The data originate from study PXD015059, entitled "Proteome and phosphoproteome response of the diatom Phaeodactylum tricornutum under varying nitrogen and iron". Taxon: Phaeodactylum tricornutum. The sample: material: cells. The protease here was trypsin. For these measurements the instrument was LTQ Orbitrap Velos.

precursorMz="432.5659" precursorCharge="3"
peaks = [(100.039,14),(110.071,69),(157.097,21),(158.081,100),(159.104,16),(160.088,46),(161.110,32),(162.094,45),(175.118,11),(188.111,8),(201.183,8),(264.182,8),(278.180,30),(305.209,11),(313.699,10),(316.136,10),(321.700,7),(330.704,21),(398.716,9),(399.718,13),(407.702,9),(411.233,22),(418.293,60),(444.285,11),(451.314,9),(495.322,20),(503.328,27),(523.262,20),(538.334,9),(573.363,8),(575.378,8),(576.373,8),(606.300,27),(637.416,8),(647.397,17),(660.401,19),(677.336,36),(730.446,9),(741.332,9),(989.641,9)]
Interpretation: (+304.21)-LHAM(+15.99)GYQR
Chance of being right: 99%
Calculated monoisotopic mass: 1294.6759 Da | Bonds covered: 5 of 7 | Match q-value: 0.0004 | From protein: DNA-directed RNA polymerase subunit beta (PHATRDRAFT_11441, B7FVG3) | Observed mass: 1294.676 Da | Residues whose order the peaks leave open: G5-Q7
Peaks accounted for:
ion	m/z
y1 +R	175.12
y4 +GYQ	523.26
y6 +AM(+15.99)	741.33
b1 +(+304.21)-L	418.29
b2^2 +H	278.18
b3^2 +A	313.70
y5-CH4SO	606.30
y6-CH4SO	677.34
parent-CH4SO^3	411.23
immonium H	110.07
tag ion	305.21